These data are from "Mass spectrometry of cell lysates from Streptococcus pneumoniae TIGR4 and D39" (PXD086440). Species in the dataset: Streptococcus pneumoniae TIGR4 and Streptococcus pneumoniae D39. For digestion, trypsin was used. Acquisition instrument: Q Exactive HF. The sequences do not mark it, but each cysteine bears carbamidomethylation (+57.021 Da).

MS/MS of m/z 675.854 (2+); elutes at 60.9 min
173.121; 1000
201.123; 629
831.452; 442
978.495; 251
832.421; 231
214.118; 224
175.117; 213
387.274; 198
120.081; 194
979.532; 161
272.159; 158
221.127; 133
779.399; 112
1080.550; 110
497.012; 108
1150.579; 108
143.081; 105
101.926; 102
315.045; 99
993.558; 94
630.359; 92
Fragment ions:
- y1 +R, 175.117
- y3 +VI, 387.274
- y5 +QD, 630.359
- y8 +FSN, 978.495
- y10 +AT, 1150.579
- b2 +SL, 201.123
- b3 +A, 272.159
- immonium F, 120.081
Best candidate: SLATFSNQDVIR [high, 99%]
Matched intensity: 39% | Bonds covered: 6 of 11 | Protein match: Xaa-Pro dipeptidyl-peptidase (pepX, Q04L26) | Protein positions: 157-168 | Taxon: Streptococcus pneumoniae | Measured neutral mass: 1349.693 Da